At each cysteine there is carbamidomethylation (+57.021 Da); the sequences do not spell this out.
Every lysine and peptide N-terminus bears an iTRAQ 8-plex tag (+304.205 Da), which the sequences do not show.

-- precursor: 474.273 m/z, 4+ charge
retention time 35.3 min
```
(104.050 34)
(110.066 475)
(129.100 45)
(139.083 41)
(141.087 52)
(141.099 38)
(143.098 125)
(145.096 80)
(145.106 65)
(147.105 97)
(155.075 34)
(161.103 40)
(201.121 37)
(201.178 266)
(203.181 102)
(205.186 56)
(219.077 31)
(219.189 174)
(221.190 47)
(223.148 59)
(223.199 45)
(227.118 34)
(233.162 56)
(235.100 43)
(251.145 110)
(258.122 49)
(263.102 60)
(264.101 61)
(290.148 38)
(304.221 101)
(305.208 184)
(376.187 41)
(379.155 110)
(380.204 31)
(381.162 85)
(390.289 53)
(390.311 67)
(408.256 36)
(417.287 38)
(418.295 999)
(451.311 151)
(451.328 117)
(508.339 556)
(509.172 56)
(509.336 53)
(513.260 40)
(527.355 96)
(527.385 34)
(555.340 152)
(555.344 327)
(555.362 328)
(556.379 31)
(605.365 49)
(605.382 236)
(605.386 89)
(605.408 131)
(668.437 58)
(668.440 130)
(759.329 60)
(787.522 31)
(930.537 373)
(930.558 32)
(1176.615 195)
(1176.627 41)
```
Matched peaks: 451.311 -> y1 | 508.339 -> y2 | 605.386 -> y3 | 418.295 -> b1 | 555.362 -> b2 | 668.440 -> b3 | 408.256 -> b4 2+ | 930.537 -> b5 | 1176.615 -> b7 | 527.355 -> a2 | 376.187 -> int LFD | 509.172 -> int FDMD
Top hit: IHLFDMDIPGK (99%)
Matched intensity: 41%
Cleavages seen: 9 of 10
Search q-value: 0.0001
Neutral mass: 1893.063 Da

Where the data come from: Organism(s): Arachis hypogaea. Proteolysis was carried out with trypsin. The spectra were recorded on TripleTOF 5600.